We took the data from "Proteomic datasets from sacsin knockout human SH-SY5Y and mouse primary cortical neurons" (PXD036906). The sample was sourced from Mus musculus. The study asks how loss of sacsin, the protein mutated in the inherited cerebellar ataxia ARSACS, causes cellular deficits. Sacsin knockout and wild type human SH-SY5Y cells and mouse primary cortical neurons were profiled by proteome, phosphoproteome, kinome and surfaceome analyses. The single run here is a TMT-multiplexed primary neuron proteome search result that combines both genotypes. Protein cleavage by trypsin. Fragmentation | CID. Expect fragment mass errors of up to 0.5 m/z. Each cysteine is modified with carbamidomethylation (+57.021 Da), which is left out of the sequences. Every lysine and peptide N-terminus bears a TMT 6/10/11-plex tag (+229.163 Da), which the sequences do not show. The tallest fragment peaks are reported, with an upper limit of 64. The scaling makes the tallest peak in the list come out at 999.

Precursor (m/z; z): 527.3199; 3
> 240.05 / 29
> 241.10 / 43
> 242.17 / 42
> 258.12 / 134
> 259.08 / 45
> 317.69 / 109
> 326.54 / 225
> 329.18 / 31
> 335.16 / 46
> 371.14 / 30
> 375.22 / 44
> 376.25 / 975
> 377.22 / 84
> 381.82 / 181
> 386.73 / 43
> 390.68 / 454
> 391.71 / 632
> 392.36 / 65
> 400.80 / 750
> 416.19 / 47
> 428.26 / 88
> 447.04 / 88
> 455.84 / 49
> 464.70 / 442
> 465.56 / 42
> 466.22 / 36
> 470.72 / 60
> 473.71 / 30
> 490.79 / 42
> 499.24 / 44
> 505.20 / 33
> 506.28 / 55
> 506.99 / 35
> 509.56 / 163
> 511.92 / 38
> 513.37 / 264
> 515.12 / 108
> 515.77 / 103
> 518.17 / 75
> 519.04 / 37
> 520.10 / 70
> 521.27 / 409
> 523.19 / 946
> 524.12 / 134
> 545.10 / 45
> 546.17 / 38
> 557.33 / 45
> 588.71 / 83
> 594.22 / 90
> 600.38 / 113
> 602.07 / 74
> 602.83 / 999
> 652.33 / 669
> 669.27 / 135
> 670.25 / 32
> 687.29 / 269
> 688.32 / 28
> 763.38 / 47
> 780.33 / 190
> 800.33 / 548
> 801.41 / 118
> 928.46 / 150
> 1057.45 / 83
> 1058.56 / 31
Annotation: {"376.25": "y1", "523.19": "y2", "652.33": "y3", "326.54": "y3²⁺", "780.33": "y4", "390.68": "y4²⁺", "447.04": "y5²⁺", "490.79": "y6²⁺", "513.37": "b3", "600.38": "b4", "687.29": "b5", "800.33": "b6", "400.80": "b6²⁺", "928.46": "b7", "464.70": "b7²⁺", "1057.45": "b8", "602.83": "b9²⁺", "505.20": "y2-H2O", "506.28": "y2-NH3", "763.38": "y4-NH3", "669.27": "b5-H2O", "391.71": "b6-H2O²⁺", "521.27": "p-H2O³⁺", "377.22": "y1+i", "524.12": "y2+i", "670.25": "b5-H2O+i", "688.32": "b5+i", "801.41": "b6+i", "1058.56": "b8+i"}
Rank 1: LGISSLQEFK (confident)
Modifications: only the fixed ones
Molecular formula: C67[13C]8H124N14[15N]2O20
Monoisotopic mass: 1578.9387 Da
Matched intensity: 80%
Backbone bonds with an ion: 7 of 9
Protein: Tumor protein D52 (Tpd52, Q62393)
Order not shown by the fragments: L1-I3